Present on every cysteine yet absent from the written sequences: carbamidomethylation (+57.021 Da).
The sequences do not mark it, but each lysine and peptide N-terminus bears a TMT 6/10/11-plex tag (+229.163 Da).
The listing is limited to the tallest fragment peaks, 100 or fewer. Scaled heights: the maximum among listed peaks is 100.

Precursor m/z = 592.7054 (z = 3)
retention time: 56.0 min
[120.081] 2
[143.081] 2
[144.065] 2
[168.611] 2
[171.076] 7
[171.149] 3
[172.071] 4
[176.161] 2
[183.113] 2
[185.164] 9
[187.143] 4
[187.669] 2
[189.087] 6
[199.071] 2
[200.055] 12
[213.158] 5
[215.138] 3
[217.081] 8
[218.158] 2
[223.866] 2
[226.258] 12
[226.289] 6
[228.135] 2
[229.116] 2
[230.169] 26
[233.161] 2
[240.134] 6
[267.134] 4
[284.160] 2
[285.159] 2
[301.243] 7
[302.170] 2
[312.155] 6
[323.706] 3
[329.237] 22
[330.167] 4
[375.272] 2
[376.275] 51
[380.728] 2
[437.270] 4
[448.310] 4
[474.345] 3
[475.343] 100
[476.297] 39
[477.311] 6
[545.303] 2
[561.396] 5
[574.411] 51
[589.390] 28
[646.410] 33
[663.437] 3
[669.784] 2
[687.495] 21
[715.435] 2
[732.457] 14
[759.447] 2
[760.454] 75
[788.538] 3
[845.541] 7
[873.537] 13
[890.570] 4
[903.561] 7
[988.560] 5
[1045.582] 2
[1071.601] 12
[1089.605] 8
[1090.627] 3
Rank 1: VFIGNLN[+0.9840]TLVVK (99%)
Modifications: deamidation on N7; Formula: C78[13C]8H144N16[15N]2O21; Intensity explained: 78%; Bonds covered: 10 of 11; Neutral mass: 1775.094 Da
Ions assigned: 120.08 -> immonium F | 172.07 -> GN internal | 185.16 -> LV-CO internal | 187.14 -> TL-CO internal | 189.09 -> N[+0.9840]T-CO internal | 199.07 -> N[+0.9840]T-H2O internal | 213.16 -> LV internal | 215.14 -> TL internal | 217.08 -> N[+0.9840]T internal | 228.14 -> NL internal | 229.12 -> LN[+0.9840] internal | 230.17 -> tag ion | 301.24 -> a1 | 312.16 -> LN[+0.9840]T-H2O internal | 329.24 -> b1 | 330.17 -> LN[+0.9840]T internal | 376.28 -> y1 | 448.31 -> a2 | 475.34 -> y2 | 561.40 -> a3 | 574.41 -> y3 | 589.39 -> b3 | 646.41 -> b4 | 687.50 -> y4 | 715.44 -> y11-H2O++ | 732.46 -> a5 | 760.45 -> b5 | 788.54 -> y5 | 845.54 -> a6 | 873.54 -> b6 | 903.56 -> y6 | 988.56 -> b7 | 1071.60 -> b8-H2O | 1089.61 -> b8

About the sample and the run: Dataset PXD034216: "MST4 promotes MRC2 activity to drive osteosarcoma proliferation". Species of origin: Homo sapiens. The enzyme used for digestion was trypsin. The mass spectrometer used was Orbitrap Fusion, with HCD as the fragmentation method.